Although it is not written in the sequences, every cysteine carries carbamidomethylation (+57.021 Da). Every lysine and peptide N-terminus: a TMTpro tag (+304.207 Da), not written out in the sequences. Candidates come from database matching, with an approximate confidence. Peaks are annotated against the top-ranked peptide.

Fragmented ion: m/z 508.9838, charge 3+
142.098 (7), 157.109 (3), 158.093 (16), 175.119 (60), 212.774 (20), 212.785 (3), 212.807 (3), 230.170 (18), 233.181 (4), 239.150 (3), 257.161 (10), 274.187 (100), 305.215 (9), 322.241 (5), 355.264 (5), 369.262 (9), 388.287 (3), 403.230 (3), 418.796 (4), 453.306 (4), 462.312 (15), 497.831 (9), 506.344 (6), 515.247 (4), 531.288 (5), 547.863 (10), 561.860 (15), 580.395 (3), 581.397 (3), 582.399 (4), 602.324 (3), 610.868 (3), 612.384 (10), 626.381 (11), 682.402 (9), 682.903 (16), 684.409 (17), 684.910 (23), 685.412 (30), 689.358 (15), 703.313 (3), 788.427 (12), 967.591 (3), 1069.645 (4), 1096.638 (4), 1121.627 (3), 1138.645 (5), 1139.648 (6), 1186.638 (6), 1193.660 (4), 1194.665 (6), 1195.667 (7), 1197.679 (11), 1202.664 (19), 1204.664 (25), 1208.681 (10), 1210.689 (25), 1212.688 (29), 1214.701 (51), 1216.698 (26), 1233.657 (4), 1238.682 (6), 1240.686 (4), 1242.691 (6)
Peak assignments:
- y1-H2O, 157.109
- y1-NH3, 158.093
- y1, 175.119
- y2-NH3, 257.161
- y2, 274.187
- whole tag, 305.215
- b1++, 369.262
- y3, 403.230
- b2++, 418.796
- b3-H2O++, 453.306
- b3++, 462.312
- b4++, 497.831
- y4, 531.288
- b5++, 561.860
- y5, 602.324
- b6++, 626.381
- y6, 689.358
- y7, 788.427
Putative peptide: KVSAQEVR
Confidence in the match: 99%
PTMs: only the fixed ones
Elemental formula: C54[13C]14H119N15[15N]4O19
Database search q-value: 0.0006
From protein: Ezrin (Ezr, P26040)
Location: 64-71
Protein's organism: Mus musculus
Observed mass: 1523.930 Da
Residues whose order the peaks leave open: none

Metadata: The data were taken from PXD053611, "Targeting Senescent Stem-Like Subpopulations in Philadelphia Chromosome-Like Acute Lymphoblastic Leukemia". Taxon: Mus musculus. Protein cleavage by trypsin. The mass spectrometer used was Q Exactive HF, with HCD as the fragmentation method.